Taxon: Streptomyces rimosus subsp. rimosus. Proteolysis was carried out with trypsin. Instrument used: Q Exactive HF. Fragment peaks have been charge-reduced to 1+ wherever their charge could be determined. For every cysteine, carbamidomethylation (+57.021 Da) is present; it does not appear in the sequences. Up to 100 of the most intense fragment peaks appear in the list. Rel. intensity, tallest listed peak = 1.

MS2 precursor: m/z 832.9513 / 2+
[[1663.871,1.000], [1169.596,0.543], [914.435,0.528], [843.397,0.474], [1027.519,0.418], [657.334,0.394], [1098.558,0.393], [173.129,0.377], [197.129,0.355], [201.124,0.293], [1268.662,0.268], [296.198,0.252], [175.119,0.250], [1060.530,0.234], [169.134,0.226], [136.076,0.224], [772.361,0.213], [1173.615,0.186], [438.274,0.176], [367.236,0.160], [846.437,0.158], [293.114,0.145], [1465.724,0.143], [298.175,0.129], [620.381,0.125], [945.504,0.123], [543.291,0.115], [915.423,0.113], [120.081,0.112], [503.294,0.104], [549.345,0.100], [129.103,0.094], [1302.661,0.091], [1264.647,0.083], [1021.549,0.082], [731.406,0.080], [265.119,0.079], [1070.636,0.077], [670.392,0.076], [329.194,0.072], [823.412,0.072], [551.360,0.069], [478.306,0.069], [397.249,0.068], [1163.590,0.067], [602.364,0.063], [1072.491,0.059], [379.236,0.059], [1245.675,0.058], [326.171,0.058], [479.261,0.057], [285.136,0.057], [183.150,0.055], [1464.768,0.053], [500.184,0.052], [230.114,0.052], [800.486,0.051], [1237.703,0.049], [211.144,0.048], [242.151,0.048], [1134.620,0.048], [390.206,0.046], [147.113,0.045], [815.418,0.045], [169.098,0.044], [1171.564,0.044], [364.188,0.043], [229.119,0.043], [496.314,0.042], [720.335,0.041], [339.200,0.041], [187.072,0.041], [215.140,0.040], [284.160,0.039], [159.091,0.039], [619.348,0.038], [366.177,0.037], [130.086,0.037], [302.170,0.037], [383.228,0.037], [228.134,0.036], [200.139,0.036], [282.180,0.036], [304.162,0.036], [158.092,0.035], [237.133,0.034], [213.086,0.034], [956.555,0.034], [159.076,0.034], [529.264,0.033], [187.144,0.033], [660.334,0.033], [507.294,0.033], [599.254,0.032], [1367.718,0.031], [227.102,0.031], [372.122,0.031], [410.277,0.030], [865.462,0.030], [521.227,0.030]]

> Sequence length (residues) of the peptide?
It has 17 residues.

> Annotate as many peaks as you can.
y(1) +R (175.119), y(2) +E (304.162), y(5) +PAA (543.291), y(6) +N (657.334), y(7) +D (772.361), y(8) +A (843.397), y(9) +A (914.435), y(10) +L (1027.519), y(11) +A (1098.558), y(12) +A (1169.596), y(13) +V (1268.662), b(2) +SL (201.124), b(3) +P (298.175), b(4) +V (397.249), b(5) +V (496.314), y(1)-NH3 (158.092), b(4)-H2O (379.236), b(5)-H2O (478.306), b(6)-H2O (549.345), b(7)-H2O (620.381), a(2) (173.129), int(AD-CO) (159.076), int(PA) (169.098), int(PV-CO) (169.134), int(LP-CO) (183.150), int(AD) (187.072), int(PV) (197.129), int(LP) (211.144), int(VAA) (242.151), int(PVV) (296.198), int(PVVA) (367.236), int(PVVAA) (438.274), int(PVVAAL) (551.360)

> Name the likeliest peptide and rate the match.
SLPVVAALAADNPAAER
Probability correct: 99%